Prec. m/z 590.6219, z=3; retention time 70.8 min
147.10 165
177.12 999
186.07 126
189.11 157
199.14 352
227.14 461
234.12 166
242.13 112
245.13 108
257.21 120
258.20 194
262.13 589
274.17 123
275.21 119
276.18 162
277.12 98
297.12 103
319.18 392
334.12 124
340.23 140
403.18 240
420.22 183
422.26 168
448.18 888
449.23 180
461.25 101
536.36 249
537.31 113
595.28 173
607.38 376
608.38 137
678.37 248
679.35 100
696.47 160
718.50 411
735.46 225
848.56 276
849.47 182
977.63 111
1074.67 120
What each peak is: y1 147.10; a1 177.12; a2 234.12; y2-H2O 257.21; y2-NH3 258.20; b2 262.13; y2 275.21; b3 319.18; a4 420.22; y3 422.26; b4 448.18; b4 iso1 449.23; y4 536.36; y4 iso1 537.31; b5 595.28; y5 607.38; y5 iso1 608.38; b6-H2O 678.37; b6-H2O iso1 679.35; b6 696.47; y6 735.46; y7 848.56; y7 iso1 849.47; y8 977.63; y9 1074.67
Matches:
- [Carbamidomethyl]-FGGEFTPELQANFQK - 0.75
Neutral mass: 1768.844 Da

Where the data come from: The enzyme used for digestion was trypsin. Fragmentation technique: HCD. MS2 resolution: low (0.5 m/z tolerance).